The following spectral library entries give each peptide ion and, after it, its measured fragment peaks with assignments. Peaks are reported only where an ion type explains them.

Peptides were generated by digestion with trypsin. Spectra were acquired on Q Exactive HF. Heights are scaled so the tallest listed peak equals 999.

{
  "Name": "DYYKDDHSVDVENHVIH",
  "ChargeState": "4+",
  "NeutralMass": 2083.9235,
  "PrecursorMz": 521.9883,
  "peak_list": [
  {"mz": 136.076, "intensity": 999, "ann": "Imm-Y"},
  {"mz": 251.103, "intensity": 868, "ann": "a2"},
  {"mz": 156.077, "intensity": 684, "ann": "y1"},
  {"mz": 269.161, "intensity": 200, "ann": "y2"},
  {"mz": 187.108, "intensity": 195, "ann": "SV internal"},
  {"mz": 159.113, "intensity": 154, "ann": "SV-CO internal"},
  {"mz": 279.098, "intensity": 100, "ann": "b2"},
  {"mz": 351.179, "intensity": 99, "ann": "NHV internal"},
  {"mz": 480.221, "intensity": 88, "ann": "VENH internal"},
  {"mz": 368.231, "intensity": 69, "ann": "y3"},
  {"mz": 225.098, "intensity": 68, "ann": "HS internal"},
  {"mz": 748.368, "intensity": 67, "ann": "y6"},
  {"mz": 253.093, "intensity": 62, "ann": "DH internal"},
  {"mz": 299.139, "intensity": 54, "ann": "YY-CO internal"},
  {"mz": 215.103, "intensity": 49, "ann": "VD internal"},
  {"mz": 292.166, "intensity": 45, "ann": "YK internal"},
  {"mz": 237.134, "intensity": 43, "ann": "HV internal"},
  {"mz": 302.135, "intensity": 43, "ann": "SVD internal"},
  {"mz": 169.098, "intensity": 42, "ann": "SV-H2O internal"},
  {"mz": 381.153, "intensity": 42, "ann": "ENH internal"},
  {"mz": 368.123, "intensity": 42, "ann": "DDH internal"},
  {"mz": 496.212, "intensity": 42, "ann": "KDDH internal"},
  {"mz": 251.149, "intensity": 40, "ann": "y2-H2O"},
  {"mz": 209.140, "intensity": 39, "ann": "HV-CO internal"},
  {"mz": 962.469, "intensity": 38, "ann": "y8"},
  {"mz": 253.148, "intensity": 37, "ann": "y4²⁺"},
  {"mz": 685.284, "intensity": 35, "ann": "b5"},
  {"mz": 619.333, "intensity": 32, "ann": "y5"},
  {"mz": 439.193, "intensity": 31, "ann": "DHSV internal"},
  {"mz": 505.291, "intensity": 31, "ann": "y4"},
  {"mz": 350.218, "intensity": 30, "ann": "y3-H2O"},
  {"mz": 464.262, "intensity": 28, "ann": "NHVI internal"},
  {"mz": 407.192, "intensity": 27, "ann": "YKD internal"},
  {"mz": 359.154, "intensity": 26, "ann": "KDD internal"},
  {"mz": 327.133, "intensity": 26, "ann": "YY internal"},
  {"mz": 424.228, "intensity": 25, "ann": "y7²⁺"},
  {"mz": 730.365, "intensity": 22, "ann": "y6-H2O"},
  {"mz": 455.150, "intensity": 21, "ann": "DDHS internal"}
]
}
Match probability: 0.99

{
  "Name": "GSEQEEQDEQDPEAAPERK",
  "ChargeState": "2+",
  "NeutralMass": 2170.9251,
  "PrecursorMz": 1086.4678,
  "peak_list": [
  {"mz": 897.479, "intensity": 999, "ann": "y8"},
  {"mz": 529.309, "intensity": 543, "ann": "y4"},
  {"mz": 258.108, "intensity": 213, "ann": "EQ internal"},
  {"mz": 600.344, "intensity": 176, "ann": "y5"},
  {"mz": 240.098, "intensity": 173, "ann": "EQ-H2O internal"},
  {"mz": 671.381, "intensity": 166, "ann": "y6"},
  {"mz": 1140.551, "intensity": 110, "ann": "y10"},
  {"mz": 402.162, "intensity": 103, "ann": "b4"},
  {"mz": 303.215, "intensity": 84, "ann": "y2"},
  {"mz": 373.134, "intensity": 77, "ann": "EQD internal"},
  {"mz": 1385.630, "intensity": 74, "ann": "y12 M+1"},
  {"mz": 1384.635, "intensity": 68, "ann": "y12"},
  {"mz": 387.148, "intensity": 66, "ann": "EQE internal"},
  {"mz": 256.094, "intensity": 64, "ann": "b3-H2O"},
  {"mz": 531.203, "intensity": 62, "ann": "b5"}
]
}
Match probability: 0.99

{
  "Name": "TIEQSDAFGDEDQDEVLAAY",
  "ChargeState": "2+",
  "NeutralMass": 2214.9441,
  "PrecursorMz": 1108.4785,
  "peak_list": [
  {"mz": 187.144, "intensity": 999, "ann": "a2"},
  {"mz": 182.081, "intensity": 985, "ann": "y1"},
  {"mz": 215.139, "intensity": 749, "ann": "b2"},
  {"mz": 253.118, "intensity": 668, "ann": "y2"},
  {"mz": 136.076, "intensity": 454, "ann": "Imm-Y"},
  {"mz": 727.333, "intensity": 385, "ann": "b7-H2O"},
  {"mz": 488.162, "intensity": 358, "ann": "DEDQ internal"},
  {"mz": 359.120, "intensity": 340, "ann": "DQD internal"},
  {"mz": 745.350, "intensity": 325, "ann": "b7"},
  {"mz": 892.399, "intensity": 301, "ann": "b8"},
  {"mz": 256.164, "intensity": 288, "ann": "LAA internal"},
  {"mz": 373.136, "intensity": 286, "ann": "EDQ internal"},
  {"mz": 120.081, "intensity": 276, "ann": "Imm-F"},
  {"mz": 344.183, "intensity": 266, "ann": "b3"},
  {"mz": 355.124, "intensity": 245, "ann": "EDQ-H2O internal"},
  {"mz": 874.392, "intensity": 235, "ann": "b8-H2O"},
  {"mz": 472.240, "intensity": 222, "ann": "b4"},
  {"mz": 371.192, "intensity": 217, "ann": "IEQ internal"},
  {"mz": 728.323, "intensity": 199, "ann": "b7-NH3"},
  {"mz": 674.298, "intensity": 182, "ann": "b6"},
  {"mz": 559.277, "intensity": 173, "ann": "b5"},
  {"mz": 284.197, "intensity": 166, "ann": "VLA internal"},
  {"mz": 331.124, "intensity": 160, "ann": "QSD internal"},
  {"mz": 274.103, "intensity": 128, "ann": "SDA internal"},
  {"mz": 460.166, "intensity": 120, "ann": "EQSD internal"},
  {"mz": 326.174, "intensity": 120, "ann": "b3-H2O"},
  {"mz": 1175.488, "intensity": 115, "ann": "b11-H2O"},
  {"mz": 1064.447, "intensity": 101, "ann": "b10"},
  {"mz": 1193.491, "intensity": 97, "ann": "b11"},
  {"mz": 449.169, "intensity": 88, "ann": "FGDE internal"},
  {"mz": 324.156, "intensity": 88, "ann": "y3"},
  {"mz": 1436.569, "intensity": 86, "ann": "b13"},
  {"mz": 656.290, "intensity": 85, "ann": "b6-H2O"},
  {"mz": 402.162, "intensity": 85, "ann": "QSDA internal"}
]
}
Match probability: 0.99

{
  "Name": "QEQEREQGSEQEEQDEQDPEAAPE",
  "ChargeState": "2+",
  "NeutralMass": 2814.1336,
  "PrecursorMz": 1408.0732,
  "peak_list": [
  {"mz": 245.113, "intensity": 999, "ann": "y2"},
  {"mz": 298.139, "intensity": 630, "ann": "y3-H2O"},
  {"mz": 227.103, "intensity": 420, "ann": "y2-H2O"},
  {"mz": 369.179, "intensity": 379, "ann": "y4-H2O"},
  {"mz": 316.149, "intensity": 169, "ann": "y3"},
  {"mz": 413.167, "intensity": 137, "ann": "DPEA internal"},
  {"mz": 355.124, "intensity": 128, "ann": "EQD-H2O internal"},
  {"mz": 613.289, "intensity": 128, "ann": "y6"},
  {"mz": 928.405, "intensity": 127, "ann": "b7"},
  {"mz": 244.093, "intensity": 113, "ann": "QD internal"},
  {"mz": 342.130, "intensity": 109, "ann": "DPE internal"},
  {"mz": 258.109, "intensity": 107, "ann": "b2"},
  {"mz": 373.137, "intensity": 96, "ann": "EQD internal"},
  {"mz": 2202.872, "intensity": 95, "ann": "b18"},
  {"mz": 1201.507, "intensity": 91, "ann": "b10"},
  {"mz": 240.097, "intensity": 90, "ann": "b2-H2O"},
  {"mz": 1458.605, "intensity": 70, "ann": "b12"},
  {"mz": 2185.804, "intensity": 69, "ann": "b18-NH3"},
  {"mz": 1587.636, "intensity": 67, "ann": "b13"},
  {"mz": 1441.583, "intensity": 67, "ann": "b12-NH3"},
  {"mz": 911.382, "intensity": 66, "ann": "b7-NH3"},
  {"mz": 213.087, "intensity": 63, "ann": "DP internal"},
  {"mz": 1184.477, "intensity": 63, "ann": "b10-NH3"},
  {"mz": 800.350, "intensity": 62, "ann": "b6"},
  {"mz": 1329.561, "intensity": 57, "ann": "b11"},
  {"mz": 985.413, "intensity": 56, "ann": "y9"},
  {"mz": 488.163, "intensity": 54, "ann": "DEQD internal"},
  {"mz": 671.309, "intensity": 50, "ann": "b5"},
  {"mz": 1813.691, "intensity": 50, "ann": "b15-NH3"},
  {"mz": 169.097, "intensity": 49, "ann": "AP internal"},
  {"mz": 1570.609, "intensity": 49, "ann": "b13-NH3"},
  {"mz": 1830.728, "intensity": 48, "ann": "b15"},
  {"mz": 241.082, "intensity": 47, "ann": "b2-NH3"},
  {"mz": 968.401, "intensity": 44, "ann": "b8-NH3"},
  {"mz": 1312.546, "intensity": 44, "ann": "b11-NH3"},
  {"mz": 1072.457, "intensity": 43, "ann": "b9"},
  {"mz": 1055.438, "intensity": 38, "ann": "b9-NH3"},
  {"mz": 1716.713, "intensity": 34, "ann": "b14 M+1"},
  {"mz": 324.117, "intensity": 33, "ann": "DPE-H2O internal"},
  {"mz": 386.166, "intensity": 32, "ann": "b3"},
  {"mz": 1440.606, "intensity": 32, "ann": "b12-H2O"},
  {"mz": 201.087, "intensity": 31, "ann": "EA internal"},
  {"mz": 1942.735, "intensity": 31, "ann": "b16-NH3"},
  {"mz": 1173.516, "intensity": 31, "ann": "a10"},
  {"mz": 1959.749, "intensity": 30, "ann": "b16"},
  {"mz": 783.326, "intensity": 29, "ann": "b6-NH3"},
  {"mz": 654.282, "intensity": 28, "ann": "b5-NH3"},
  {"mz": 1044.469, "intensity": 28, "ann": "a9"},
  {"mz": 1183.497, "intensity": 28, "ann": "b10-H2O"},
  {"mz": 1715.697, "intensity": 27, "ann": "b14"},
  {"mz": 1092.940, "intensity": 26, "ann": "b18-H2O²⁺"},
  {"mz": 501.192, "intensity": 26, "ann": "QDEQ internal"},
  {"mz": 498.188, "intensity": 24, "ann": "b4-NH3"},
  {"mz": 1569.648, "intensity": 24, "ann": "b13-H2O"},
  {"mz": 387.194, "intensity": 22, "ann": "y4"},
  {"mz": 230.114, "intensity": 22, "ann": "a2"},
  {"mz": 368.151, "intensity": 22, "ann": "b3-H2O"},
  {"mz": 148.061, "intensity": 21, "ann": "y1"}
]
}
Match probability: 0.99